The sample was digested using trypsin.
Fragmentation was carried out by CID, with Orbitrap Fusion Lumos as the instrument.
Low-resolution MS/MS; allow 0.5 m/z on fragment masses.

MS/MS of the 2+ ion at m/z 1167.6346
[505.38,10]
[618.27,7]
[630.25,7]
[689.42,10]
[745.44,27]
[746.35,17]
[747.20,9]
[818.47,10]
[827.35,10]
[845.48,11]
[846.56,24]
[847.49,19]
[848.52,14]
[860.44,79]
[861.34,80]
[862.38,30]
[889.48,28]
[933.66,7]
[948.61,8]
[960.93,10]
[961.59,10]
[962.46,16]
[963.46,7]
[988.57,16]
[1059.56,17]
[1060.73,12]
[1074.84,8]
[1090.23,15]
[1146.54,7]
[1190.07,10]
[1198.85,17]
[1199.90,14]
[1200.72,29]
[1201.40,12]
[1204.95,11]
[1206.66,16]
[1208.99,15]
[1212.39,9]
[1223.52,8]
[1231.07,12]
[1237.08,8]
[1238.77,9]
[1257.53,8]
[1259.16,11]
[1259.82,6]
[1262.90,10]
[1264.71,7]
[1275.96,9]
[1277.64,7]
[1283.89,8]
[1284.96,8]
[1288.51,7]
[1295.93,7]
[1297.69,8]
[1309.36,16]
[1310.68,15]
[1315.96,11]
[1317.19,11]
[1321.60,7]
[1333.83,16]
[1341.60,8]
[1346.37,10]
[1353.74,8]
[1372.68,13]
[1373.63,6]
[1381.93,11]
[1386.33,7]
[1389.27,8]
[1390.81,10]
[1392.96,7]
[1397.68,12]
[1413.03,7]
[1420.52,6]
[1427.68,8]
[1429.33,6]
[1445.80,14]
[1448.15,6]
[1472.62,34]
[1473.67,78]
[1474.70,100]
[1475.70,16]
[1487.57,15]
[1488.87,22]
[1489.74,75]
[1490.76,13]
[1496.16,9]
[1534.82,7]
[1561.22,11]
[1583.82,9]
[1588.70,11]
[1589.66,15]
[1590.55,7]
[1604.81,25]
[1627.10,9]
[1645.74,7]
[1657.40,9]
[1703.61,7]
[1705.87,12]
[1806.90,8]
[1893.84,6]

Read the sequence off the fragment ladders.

The neutral mass calculated from the precursor m/z 1167.6346 and charge 2+ is 2333.255 Da.

Series: y; read from: C-terminus; start: water plus a proton (19.018):
y2 505.38: +486.36 = a mass that would fit E + K(+229.16)
y3 618.27: +112.89 = L/I
y4 689.42: +71.15 = A
y5 818.47: +129.05 = E
y6 889.48: +71.01 = A
y7 988.57: +99.09 = V
y8 1059.56: +70.99 = A
y9 1206.66: +147.10 = F
y10 1321.60: +114.94 = D
y12 1489.74: +168.14 = a mass that would fit A + P
y13 1604.81: +115.07 = D
y14 1705.87: +101.06 = T
y15 1806.90: +101.03 = T
y16 1893.84: +86.94 = S
How far from the last y ion to MH+? 440.42 = an unresolved gap

From a start of one proton (1.007), the b ions read from the N-terminal end:
b? 845.48: +844.47 = an unresolved gap
b? 1445.80: +600.32 = an unresolved gap
b? 1645.74: +199.94 = a mass that would fit A + E, or C + P, or L/I + S, or T + V

From these steps alone: <gap 440.42>STTD<gap 168.14>DFAVAEAL<gap 486.36>. L = Leu or Ile.

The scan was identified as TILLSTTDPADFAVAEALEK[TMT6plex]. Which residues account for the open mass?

440.42 Da is TILL, whose residues add up to 440.300.
168.14 Da is PA, whose residues add up to 168.090.
486.36 Da is EK[TMT6plex], whose residues add up to 486.300.
Whole peptide: calculated 2333.257 Da, measured 2333.255.

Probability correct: 99%
Fragment assignments: 505.38: y(2); 618.27: y(3); 689.42: y(4); 745.44: y(12) 2+; 818.47: y(5); 827.35: b(8)-H2O; 845.48: b(8); 889.48: y(6); 988.57: y(7); 1059.56: y(8); 1206.66: y(9); 1257.53: b(12)-H2O; 1321.60: y(10); 1427.68: b(14)-H2O; 1445.80: b(14); 1489.74: y(12); 1490.76: y(12) iso1; 1604.81: y(13); 1645.74: b(16); 1705.87: y(14); 1806.90: y(15); 1893.84: y(16)